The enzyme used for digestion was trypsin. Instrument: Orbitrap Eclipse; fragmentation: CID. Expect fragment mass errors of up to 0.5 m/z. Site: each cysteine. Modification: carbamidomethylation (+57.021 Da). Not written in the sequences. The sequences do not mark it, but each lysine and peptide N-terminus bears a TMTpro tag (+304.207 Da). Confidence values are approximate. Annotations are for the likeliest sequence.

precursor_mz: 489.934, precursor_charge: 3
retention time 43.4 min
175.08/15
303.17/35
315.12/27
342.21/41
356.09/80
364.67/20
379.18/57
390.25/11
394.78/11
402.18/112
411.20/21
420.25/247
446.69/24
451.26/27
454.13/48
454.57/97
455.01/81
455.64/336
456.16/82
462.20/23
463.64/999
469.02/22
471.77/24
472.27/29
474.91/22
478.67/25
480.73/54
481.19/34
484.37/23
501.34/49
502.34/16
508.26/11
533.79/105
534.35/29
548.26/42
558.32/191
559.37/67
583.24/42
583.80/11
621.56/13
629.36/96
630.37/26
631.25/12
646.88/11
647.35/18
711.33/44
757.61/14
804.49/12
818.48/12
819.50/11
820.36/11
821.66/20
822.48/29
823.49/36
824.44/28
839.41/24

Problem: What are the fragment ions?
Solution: 303.17 -> y2, 402.18 -> y3, 501.34 -> y4, 558.32 -> y5, 629.36 -> y6, 315.12 -> y6^2, 379.18 -> y7^2, 548.26 -> b3, 711.33 -> b4, 356.09 -> b4^2, 839.41 -> b5, 420.25 -> b5^2, 455.64 -> b6^2, 533.79 -> b8^2, 411.20 -> b5-H2O^2, 446.69 -> b6-H2O^2, 502.34 -> y4 iso1, 559.37 -> y5 iso1, 630.37 -> y6 iso1

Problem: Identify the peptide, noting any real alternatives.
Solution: {"GEGYQAGVVQR": "confident, 99%"}

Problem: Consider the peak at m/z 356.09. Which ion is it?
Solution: m/z 356.09 = b4^2; the first 4 residues (GEGY), charge 2+.

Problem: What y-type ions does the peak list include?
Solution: y2, y3, y4, y5, y6 and y7.

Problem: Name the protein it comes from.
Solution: Glutamyl-tRNA(Gln) amidotransferase subunit A (gatA, A0ABY3WLT0), residues 273 to 283.

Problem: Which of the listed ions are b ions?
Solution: b3, b4, b5, b6 and b8.